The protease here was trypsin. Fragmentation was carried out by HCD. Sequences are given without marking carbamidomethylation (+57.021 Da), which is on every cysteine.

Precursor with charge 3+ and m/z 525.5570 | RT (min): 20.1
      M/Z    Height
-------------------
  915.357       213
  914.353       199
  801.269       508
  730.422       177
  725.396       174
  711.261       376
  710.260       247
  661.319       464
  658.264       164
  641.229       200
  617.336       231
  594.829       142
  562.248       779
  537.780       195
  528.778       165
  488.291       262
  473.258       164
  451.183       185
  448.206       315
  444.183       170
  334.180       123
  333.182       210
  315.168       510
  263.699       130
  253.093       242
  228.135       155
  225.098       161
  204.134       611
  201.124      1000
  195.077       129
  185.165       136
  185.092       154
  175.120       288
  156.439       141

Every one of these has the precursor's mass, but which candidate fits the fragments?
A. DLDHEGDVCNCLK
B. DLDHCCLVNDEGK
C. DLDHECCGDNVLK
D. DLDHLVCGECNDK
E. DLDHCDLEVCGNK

It is B, DLDHCCLVNDEGK. The number of matched b and y ions is 0 for A, 8 for B, 0 for C, 0 for D and 1 for E.

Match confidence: confident, 99%
Peak identities: a2 (201.124), y5 (562.248), y2 (204.134), y3-H2O (315.168), b6 (801.269), y6 (661.319), y4 (448.206), int DH (253.093), b7 isotope (915.357), y3 (333.182), b5 (641.229), b7 (914.353), int DH-CO (225.098)